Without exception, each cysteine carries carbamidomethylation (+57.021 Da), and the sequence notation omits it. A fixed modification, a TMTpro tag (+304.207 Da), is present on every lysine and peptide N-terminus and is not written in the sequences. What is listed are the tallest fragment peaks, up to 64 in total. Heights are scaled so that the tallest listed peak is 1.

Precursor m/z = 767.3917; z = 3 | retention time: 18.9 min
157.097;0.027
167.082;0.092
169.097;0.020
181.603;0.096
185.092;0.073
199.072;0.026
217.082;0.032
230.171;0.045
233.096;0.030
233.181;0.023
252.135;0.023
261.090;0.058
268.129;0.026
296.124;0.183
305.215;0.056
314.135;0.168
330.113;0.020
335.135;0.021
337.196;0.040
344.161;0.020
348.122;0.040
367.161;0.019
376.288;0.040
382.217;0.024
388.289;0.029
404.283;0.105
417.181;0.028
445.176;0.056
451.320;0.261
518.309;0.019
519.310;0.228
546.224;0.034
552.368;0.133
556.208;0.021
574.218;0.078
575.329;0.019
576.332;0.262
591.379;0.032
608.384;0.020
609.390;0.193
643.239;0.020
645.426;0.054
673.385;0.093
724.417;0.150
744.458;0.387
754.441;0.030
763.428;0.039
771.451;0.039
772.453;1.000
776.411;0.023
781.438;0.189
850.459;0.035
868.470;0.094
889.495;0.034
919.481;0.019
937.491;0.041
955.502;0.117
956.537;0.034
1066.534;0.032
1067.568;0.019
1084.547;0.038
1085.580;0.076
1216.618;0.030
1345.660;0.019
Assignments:
| m/z | ion |
|---|---|
| 451.32 | y1 +K |
| 552.37 | y2 +T |
| 609.39 | y3 +G |
| 724.42 | y4 +N(deam) |
| 781.44 | y5 +G |
| 868.47 | y6 +S |
| 955.50 | y7 +S |
| 1084.55 | y8 +E |
| 404.28 | b1 +V |
| 519.31 | b2 +D |
| 576.33 | b3 +G |
| 673.39 | b4 +P |
| 772.45 | b5 +V |
| 956.54 | b7 +PS |
| 1085.58 | b8 +E |
| 1216.62 | b9 +M |
| 1345.66 | b10 +E |
| 591.38 | y3-H2O |
| 763.43 | y5-H2O |
| 382.22 | y5-H2O^2+ |
| 850.46 | y6-H2O |
| 937.49 | y7-H2O |
| 1066.53 | y8-H2O |
| 754.44 | b5-H2O |
| 1067.57 | b8-H2O |
| 376.29 | a1 |
| 744.46 | a5 |
| 157.10 | internal-PS-CO |
| 167.08 | internal-PS-H2O |
| 185.09 | internal-PS |
| 199.07 | internal-SE-H2O |
| 217.08 | internal-SE |
| 233.10 | internal-EM-CO |
| 261.09 | internal-EM |
| 296.12 | internal-PSE-H2O |
| 314.14 | internal-PSE |
| 330.11 | internal-SEM-H2O |
| 348.12 | internal-SEM |
| 445.18 | internal-PSEM |
| 574.22 | internal-PSEME |
| 305.22 | cleaved tag |
Match: VDGPVPSEMESSGN(deam)GTK
Match probability: 0.99
Elemental formula: C84[13C]14H160N20[15N]4O36S; Theoretical neutral mass: 2299.1499 Da; Precursor error: +1.5 ppm; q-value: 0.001; Protein's organism: Mus musculus; Residues whose order the peaks leave open: P6-S7

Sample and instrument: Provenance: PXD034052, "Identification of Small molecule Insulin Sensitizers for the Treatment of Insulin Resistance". The sample originates from Mus musculus. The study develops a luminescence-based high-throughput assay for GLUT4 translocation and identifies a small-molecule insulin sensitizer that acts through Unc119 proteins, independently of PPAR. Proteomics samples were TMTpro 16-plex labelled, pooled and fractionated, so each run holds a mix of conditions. Recorded for this sample: multiplex: pooled TMTpro-16plex channels of mixed experimental conditions. The proteins had been digested by trypsin. MS instrument: Orbitrap Eclipse | fragmentation: HCD.